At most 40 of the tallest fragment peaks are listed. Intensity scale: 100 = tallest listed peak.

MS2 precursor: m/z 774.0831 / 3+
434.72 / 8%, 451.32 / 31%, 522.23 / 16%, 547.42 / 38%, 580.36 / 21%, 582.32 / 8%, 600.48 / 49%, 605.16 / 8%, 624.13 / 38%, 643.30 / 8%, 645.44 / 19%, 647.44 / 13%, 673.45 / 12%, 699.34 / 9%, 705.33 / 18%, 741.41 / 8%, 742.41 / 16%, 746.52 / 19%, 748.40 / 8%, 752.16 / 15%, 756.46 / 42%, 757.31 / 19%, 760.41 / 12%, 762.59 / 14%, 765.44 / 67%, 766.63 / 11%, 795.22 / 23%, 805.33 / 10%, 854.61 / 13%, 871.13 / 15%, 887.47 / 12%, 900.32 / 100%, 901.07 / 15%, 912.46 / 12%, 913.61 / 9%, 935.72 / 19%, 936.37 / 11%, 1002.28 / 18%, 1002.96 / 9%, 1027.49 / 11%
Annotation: 451.32: y1 +K(+304.21); 580.36: y2 +E; 765.44: y4 +GQ; 912.46: y5 +F; 1027.49: y6 +D; 795.22: y8^2 +K(+304.21)E; 900.32: y10^2 +PI; 600.48: y10^3; 624.13: y11^3 +A; 522.23: b5; 647.44: b9^2; 871.13: b13^2; 748.40: y4-NH3; 935.72: y11^2 or b14^2; 766.63: y4 isotope; 913.61: y5 isotope
Ranking: {"STDFAPIK(+304.21)EDFGQEK(+304.21)": "99%"}
Formula: C92[13C]14H164N20[15N]4O33
Calculated monoisotopic mass: 2319.2244 Da
Mass error: +1.3 ppm
Matched intensity: 55%
Bond coverage: 8 of 14
Source protein: Microtubule-associated protein 1B (MAP1B, P46821)
Residues: 1462-1476
Taxon: Homo sapiens
Observed mass: 2319.227 Da

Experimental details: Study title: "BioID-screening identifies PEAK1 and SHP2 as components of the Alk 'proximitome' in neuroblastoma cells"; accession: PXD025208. Taxon: Homo sapiens. Recorded for this sample: strain: neuroblastoma cell line expressing inducible ALK-BirA*; material: cells; extract: streptavidin pull-down of biotinylated proteins. Proteins were proteolysed with trypsin. Fragmentation: CID; instrument: Orbitrap Fusion Lumos. Fragment masses are of low resolution, good to about 0.5 m/z.